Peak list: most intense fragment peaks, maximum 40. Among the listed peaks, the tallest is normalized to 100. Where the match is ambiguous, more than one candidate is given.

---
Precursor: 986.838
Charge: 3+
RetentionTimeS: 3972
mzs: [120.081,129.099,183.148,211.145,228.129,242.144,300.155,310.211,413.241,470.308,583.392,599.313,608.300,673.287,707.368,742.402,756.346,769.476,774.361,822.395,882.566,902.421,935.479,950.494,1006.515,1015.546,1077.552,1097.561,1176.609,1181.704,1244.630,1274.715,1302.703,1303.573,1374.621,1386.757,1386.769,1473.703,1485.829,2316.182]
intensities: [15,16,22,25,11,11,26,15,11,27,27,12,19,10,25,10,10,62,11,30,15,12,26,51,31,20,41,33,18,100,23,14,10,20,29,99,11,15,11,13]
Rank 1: TGNAETTVQSGAEGAVVPLVAAIDVGTTSSR - 0.90
Modified residues: none | Chemical formula: C123H208N36O48 | Calculated monoisotopic mass: 2957.4942 Da | Backbone bonds with an ion: 12 of 30 | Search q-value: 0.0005 | Precursor neutral mass: 2957.492 Da | Termini: one end was not made by the enzyme
Peak identities:
  183.148 int. PL-CO
  211.145 int. PL
  300.155 int. AID
  310.211 int. VPL
  608.300 y(6)
  707.368 y(7)
  756.346 b(8)-H2O
  774.361 b(8)
  822.395 y(8)
  902.421 b(9)
  935.479 y(9)
  1006.515 y(10)
  1077.552 y(11)
  1303.573 b(14)
  1374.621 b(15)
  1386.757 y(14)
  1485.829 y(15)

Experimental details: Proteins were digested with trypsin.